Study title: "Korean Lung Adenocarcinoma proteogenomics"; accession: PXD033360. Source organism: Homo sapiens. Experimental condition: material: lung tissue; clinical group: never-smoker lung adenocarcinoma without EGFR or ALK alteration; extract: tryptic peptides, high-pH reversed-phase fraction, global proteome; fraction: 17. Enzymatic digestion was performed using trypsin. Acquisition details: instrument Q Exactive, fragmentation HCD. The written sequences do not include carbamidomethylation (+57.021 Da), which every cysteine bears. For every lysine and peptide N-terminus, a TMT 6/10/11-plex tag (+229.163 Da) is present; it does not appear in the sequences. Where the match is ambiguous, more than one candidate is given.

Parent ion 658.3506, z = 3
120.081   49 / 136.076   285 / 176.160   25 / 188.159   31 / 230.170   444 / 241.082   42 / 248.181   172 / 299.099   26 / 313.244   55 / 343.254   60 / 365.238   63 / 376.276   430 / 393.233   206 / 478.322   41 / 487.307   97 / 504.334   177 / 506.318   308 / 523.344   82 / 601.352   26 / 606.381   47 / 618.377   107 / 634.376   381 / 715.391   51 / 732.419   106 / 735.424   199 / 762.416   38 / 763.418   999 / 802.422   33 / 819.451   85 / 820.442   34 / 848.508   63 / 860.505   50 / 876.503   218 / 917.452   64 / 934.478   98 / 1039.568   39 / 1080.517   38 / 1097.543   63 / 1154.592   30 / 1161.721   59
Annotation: imm(Y) = 136.076, whole tag = 230.170, a1 = 365.238, y1 = 376.276, b1 = 393.233, a2 = 478.322, y2-NH3 = 487.307, y2 = 504.334, b2 = 506.318, y3-NH3 = 601.352, a3 = 606.381, y3 = 618.377, b3 = 634.376, y4-NH3 = 715.391, y4 = 732.419, a4 = 735.424, b4 = 763.418, y5-NH3 = 802.422, y5 = 819.451, a5 = 848.508, b5 = 876.503, y6-NH3 = 917.452, y6 = 934.478, b6 = 1039.568, y7-NH3 = 1080.517, y7 = 1097.543, b7 = 1154.592
Match: YLQEIYN[Deamidated]SNNQK
Confidence: very high
Modified residues: deamidation on N7
Elemental formula: C82[13C]8H139N19[15N]2O28
Calculated mass: 1972.0308 Da
Explained intensity: 87%
From protein: Fibrinogen gamma chain (FGG, P02679)
Location: 135-146
Measured neutral mass: 1972.030 Da